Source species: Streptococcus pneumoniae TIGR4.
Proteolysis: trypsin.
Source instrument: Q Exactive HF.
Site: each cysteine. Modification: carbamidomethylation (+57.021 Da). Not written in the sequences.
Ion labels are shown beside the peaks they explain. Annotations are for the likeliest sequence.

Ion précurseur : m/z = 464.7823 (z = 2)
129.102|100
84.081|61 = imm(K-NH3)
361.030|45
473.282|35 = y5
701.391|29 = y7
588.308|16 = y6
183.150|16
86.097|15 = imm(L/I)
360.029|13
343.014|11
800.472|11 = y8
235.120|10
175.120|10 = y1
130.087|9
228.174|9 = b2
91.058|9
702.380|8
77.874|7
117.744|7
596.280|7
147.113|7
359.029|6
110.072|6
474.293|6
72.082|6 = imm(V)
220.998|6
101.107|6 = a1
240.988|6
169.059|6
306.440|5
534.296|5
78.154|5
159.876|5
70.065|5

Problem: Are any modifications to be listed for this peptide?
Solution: Modifications to report: none.

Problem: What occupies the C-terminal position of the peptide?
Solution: The residue is arginine (R).

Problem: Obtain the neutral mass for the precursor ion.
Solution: 927.550 Da, the result of (m/z minus 1.00728) times 2.

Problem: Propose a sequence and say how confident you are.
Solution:
  KVIDALGGR | 0.99

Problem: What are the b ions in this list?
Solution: b2.

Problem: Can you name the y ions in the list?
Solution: y1, y5, y6, y7 and y8.

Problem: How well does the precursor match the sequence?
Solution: The calculated m/z equals 464.7824; accordingly, the error equals -0.1 ppm.